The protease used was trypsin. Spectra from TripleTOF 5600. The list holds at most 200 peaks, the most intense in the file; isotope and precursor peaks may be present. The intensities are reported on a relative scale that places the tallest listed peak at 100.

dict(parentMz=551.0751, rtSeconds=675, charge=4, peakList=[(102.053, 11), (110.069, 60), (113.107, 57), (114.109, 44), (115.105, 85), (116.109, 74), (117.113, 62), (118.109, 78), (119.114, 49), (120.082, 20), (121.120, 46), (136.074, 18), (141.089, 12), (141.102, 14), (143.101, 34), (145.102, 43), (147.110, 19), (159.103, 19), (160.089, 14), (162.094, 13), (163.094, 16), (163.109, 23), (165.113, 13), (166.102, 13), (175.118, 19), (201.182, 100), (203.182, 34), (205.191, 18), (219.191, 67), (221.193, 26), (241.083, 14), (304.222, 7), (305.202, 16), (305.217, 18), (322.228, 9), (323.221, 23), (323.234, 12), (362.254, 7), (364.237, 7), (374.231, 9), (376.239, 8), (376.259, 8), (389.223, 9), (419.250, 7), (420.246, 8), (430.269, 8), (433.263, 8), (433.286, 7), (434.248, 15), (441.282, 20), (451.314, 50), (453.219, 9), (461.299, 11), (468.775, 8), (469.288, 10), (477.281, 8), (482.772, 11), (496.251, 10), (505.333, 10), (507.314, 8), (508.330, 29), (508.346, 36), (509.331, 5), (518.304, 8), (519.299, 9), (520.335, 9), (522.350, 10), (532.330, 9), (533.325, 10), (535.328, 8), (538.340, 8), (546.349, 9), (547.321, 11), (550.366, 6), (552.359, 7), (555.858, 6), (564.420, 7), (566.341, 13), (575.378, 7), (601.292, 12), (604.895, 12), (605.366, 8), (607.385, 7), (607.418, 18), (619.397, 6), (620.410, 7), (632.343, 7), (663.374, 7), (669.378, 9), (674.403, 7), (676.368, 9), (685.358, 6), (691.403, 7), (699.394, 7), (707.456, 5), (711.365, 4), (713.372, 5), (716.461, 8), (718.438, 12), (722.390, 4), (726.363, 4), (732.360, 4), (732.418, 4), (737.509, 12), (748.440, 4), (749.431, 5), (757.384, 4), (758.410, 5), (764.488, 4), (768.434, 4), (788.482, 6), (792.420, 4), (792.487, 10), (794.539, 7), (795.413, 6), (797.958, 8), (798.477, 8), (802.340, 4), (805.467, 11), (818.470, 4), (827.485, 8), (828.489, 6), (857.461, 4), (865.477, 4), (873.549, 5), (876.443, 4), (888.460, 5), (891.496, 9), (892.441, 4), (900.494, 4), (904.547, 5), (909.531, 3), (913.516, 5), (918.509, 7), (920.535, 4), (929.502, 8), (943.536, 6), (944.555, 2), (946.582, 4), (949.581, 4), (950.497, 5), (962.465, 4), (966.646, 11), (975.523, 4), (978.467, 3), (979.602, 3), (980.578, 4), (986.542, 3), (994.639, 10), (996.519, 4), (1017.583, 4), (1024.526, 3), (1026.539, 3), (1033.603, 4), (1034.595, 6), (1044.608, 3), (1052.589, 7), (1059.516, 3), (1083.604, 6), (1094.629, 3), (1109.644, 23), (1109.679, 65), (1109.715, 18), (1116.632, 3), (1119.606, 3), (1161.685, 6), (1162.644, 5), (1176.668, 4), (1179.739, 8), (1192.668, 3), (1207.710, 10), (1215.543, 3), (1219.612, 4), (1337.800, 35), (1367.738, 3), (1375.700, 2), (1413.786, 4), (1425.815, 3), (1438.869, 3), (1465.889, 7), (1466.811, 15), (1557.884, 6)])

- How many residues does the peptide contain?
  12 residues.

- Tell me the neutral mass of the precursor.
  Result 2200.271 Da; calc: (m/z − 1.00728) × 4.

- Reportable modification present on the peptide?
  Yes. Mods: an iTRAQ 8-plex tag on the N-terminus, an iTRAQ 8-plex tag on K1 and an iTRAQ 8-plex tag on K12.

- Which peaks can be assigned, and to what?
  - 451.314: y1 +K[iTRAQ8plex]
- 508.346: y2 +G
- 607.418: y3 +V
- 737.509: b1 +[iTRAQ8plex]-K[iTRAQ8plex]
- 794.539: b2 +G
- 441.282: b3^2+ +S
- 994.639: b4 +L
- 1109.679: b5 +D
- 1337.800: b7 +VE
- 1466.811: b8 +E
- 797.958: b9^2+ +Q
- 718.438: y4-NH3
- 113.107: tag reporter
- 114.109: tag reporter
- 115.105: tag reporter
- 116.109: tag reporter
- 117.113: tag reporter
- 118.109: tag reporter
- 119.114: tag reporter
- 121.120: tag reporter

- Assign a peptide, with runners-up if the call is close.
  [iTRAQ8plex]-K[iTRAQ8plex]GSLDVEEQVGK[iTRAQ8plex]
Confidence in the match: 99%
Next best: n/a

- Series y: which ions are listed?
  y1, y2 and y3.

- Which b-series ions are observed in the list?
  b1, b2, b3, b4, b5, b7, b8 and b9.

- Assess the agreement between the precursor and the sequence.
  m/z calculated: 551.0781. Resulting error: -5.4 ppm.

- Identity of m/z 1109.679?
  The signal at m/z 1109.679 is annotated b5: the first 5 residues (KGSLD), charge 1+.